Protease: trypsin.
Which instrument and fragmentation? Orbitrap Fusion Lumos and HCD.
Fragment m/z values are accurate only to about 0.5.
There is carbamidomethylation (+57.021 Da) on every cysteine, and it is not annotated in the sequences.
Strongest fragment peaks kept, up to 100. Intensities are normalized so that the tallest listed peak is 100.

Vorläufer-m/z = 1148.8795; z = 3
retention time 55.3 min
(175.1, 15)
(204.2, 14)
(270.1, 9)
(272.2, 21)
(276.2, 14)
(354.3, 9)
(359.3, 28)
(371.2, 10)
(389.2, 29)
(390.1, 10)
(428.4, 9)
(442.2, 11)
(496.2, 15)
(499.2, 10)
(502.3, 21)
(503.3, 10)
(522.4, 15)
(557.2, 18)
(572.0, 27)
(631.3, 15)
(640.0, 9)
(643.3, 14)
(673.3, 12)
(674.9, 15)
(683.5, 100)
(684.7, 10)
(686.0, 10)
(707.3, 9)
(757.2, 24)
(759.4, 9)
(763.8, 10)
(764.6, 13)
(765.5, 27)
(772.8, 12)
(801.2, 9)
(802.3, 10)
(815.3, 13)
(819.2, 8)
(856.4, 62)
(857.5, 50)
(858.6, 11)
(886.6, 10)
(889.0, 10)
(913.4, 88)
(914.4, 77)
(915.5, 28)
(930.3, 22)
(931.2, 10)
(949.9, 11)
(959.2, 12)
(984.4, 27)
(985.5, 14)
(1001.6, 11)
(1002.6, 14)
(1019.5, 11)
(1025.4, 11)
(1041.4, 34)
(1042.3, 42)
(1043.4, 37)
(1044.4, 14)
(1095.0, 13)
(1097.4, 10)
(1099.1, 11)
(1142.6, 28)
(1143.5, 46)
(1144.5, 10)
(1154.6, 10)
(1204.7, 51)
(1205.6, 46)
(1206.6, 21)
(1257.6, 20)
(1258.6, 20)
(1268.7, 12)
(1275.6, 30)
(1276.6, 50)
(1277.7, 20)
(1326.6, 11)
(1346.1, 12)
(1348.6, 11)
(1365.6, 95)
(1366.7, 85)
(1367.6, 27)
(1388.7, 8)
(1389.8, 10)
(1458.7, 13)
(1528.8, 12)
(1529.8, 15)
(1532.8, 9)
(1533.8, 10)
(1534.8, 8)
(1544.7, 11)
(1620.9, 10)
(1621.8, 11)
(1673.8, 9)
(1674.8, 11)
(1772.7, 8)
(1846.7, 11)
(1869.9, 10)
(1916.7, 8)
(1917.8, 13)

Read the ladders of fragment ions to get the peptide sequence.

Precursor at m/z 1148.8795 and 3+, hence neutral mass 3443.617 Da.

In the y series, reading runs from the C-terminus and begins at water plus a proton (19.018):
y1 175.1: +156.1 = R
y2 272.2: +97.1 = P
y3 359.3: +87.1 = S
y4 496.2: +136.9 = H
y5 643.3: +147.1 = F
y6 757.2: +113.9 = N
y7 856.4: +99.2 = V
y8 984.4: +128.0 = K/Q
y9 1097.4: +113.0 = L/I
y10 1154.6: +57.2 = G
y11 1268.7: +114.1 = N
y12 1365.6: +96.9 = P
y13 1528.8: +163.2 = Y
What remains between the final y ion and the whole peptide (MH+)? 1915.8 = unidentified residues

The b ions, taken from the N-terminus, build up from a proton (1.007):
b? 442.2: +441.2 = unidentified residues
b? 557.2: +115.0 = D
b? 815.3: +258.1 = a mass that would fit E + E
b? 930.3: +115.0 = D
b? 1142.6: +212.3 = tentatively D + P, or L/I + V, order unknown
b? 1257.6: +115.0 = D
b? 1544.7: +287.1 = tentatively M + R, or T + W, order unknown
b? 1673.8: +129.1 = E
b? 1916.7: +242.9 = tentatively D + K/Q, or E + N, or G + W, or R + S, order unknown

From these steps alone: {441.2}D{258.1}D{212.3}D{287.1}E{242.9}YPNGL(K/Q)VNFHSPR. L = Leu or Ile.

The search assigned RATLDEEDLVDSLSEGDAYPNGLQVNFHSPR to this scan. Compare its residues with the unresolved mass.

441.2 = RATL (calculated 441.270)
258.1 = EE (calculated 258.085)
212.3 = LV (calculated 212.152)
287.1 = SLS (calculated 287.148)
242.9 = GDA (calculated 243.086)
Whole peptide: calculated 3443.623 Da, measured 3443.617.

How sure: 99%
Identified fragments: 175.1 [y1], 272.2 [y2], 359.3 [y3], 442.2 [b4], 496.2 [y4], 522.4 [b9^2], 557.2 [b5], 572.0 [b10^2], 643.3 [y5], 683.5 [y12^2], 757.2 [y6], 772.8 [b14^2], 815.3 [b7], 856.4 [y7], 886.6 [y16^2], 930.3 [b8], 931.2 [b8 M+1], 949.9 [b18-H2O^2], 959.2 [b18^2], 984.4 [y8], 985.5 [y8 M+1], 1025.4 [b9-H2O], 1095.0 [y20^2], 1097.4 [y9], 1142.6 [b10], 1154.6 [y10], 1257.6 [b11], 1258.6 [y23^2], 1268.7 [y11], 1326.6 [b12-H2O], 1348.6 [y12-NH3], 1365.6 [y12], 1366.7 [y12 M+1], 1528.8 [y13], 1544.7 [b14], 1673.8 [b15], 1674.8 [b15 M+1], 1916.7 [b18]